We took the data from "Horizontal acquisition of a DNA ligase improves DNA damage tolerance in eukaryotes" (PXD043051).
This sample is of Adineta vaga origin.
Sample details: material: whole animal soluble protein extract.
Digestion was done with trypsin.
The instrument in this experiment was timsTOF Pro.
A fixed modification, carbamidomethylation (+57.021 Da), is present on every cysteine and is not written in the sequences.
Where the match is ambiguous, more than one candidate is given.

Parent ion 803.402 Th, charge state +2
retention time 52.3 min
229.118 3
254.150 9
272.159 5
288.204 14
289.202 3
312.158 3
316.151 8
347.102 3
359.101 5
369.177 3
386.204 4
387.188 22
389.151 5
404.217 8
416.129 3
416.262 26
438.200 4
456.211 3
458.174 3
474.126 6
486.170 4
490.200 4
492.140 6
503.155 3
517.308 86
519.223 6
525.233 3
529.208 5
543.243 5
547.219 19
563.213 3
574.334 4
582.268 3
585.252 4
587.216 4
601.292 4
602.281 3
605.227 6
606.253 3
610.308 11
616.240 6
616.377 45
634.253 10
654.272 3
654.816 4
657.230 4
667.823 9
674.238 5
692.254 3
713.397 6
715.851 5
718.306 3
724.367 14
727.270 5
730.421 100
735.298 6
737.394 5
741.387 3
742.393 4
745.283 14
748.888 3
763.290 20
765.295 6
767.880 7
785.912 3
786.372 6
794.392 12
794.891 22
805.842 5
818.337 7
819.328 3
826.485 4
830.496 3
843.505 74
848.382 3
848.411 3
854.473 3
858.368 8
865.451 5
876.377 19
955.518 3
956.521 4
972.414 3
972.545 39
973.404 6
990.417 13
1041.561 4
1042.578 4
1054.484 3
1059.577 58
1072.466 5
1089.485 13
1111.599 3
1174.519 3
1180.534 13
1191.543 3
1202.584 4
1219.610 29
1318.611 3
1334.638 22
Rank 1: ASLDCSELNVTQIR
Reliability: almost certain, 99%
Alternative assignments: none found
Mods: only the fixed ones | Backbone bonds with an ion: 12 of 13 | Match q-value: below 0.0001
Ions assigned: 229.118 [int. LD] | 254.150 [b3-H2O+] | 272.159 [b3+] | 288.204 [y2+] | 316.151 [int. SLD] | 369.177 [b4-H2O+] | 387.188 [b4+] | 389.151 [int. LDC] | 416.262 [y3+] | 490.200 [int. CSEL] | 492.140 [int. DCSE] | 517.308 [y4+] | 519.223 [a5+] | 529.208 [b5-H2O+] | 547.219 [b5+] | 606.253 [a6+] | 610.308 [y10++] | 616.240 [b6-H2O+] | 616.377 [y5+] | 634.253 [b6+] | 667.823 [y11++] | 713.397 [y6-NH3+] | 715.851 [y12-NH3++] | 724.367 [y12++] | 730.421 [y6+] | 735.298 [a7+] | 745.283 [b7-H2O+] | 763.290 [b7+] | 767.880 [y13++] | 794.392 [precursor-H2O++] | 794.891 [precursor-NH3++] | 826.485 [y7-NH3+] | 843.505 [y7+] | 848.382 [a8+] | 858.368 [b8-H2O+] | 876.377 [b8+] | 955.518 [y8-NH3+] | 972.414 [b9-H2O+] | 972.545 [y8+] | 973.404 [b9-NH3+] | 990.417 [b9+] | 1041.561 [y9-H2O+] | 1059.577 [y9+] | 1072.466 [b10-NH3+] | 1089.485 [b10+] | 1202.584 [y10-NH3+] | 1219.610 [y10+] | 1334.638 [y11+]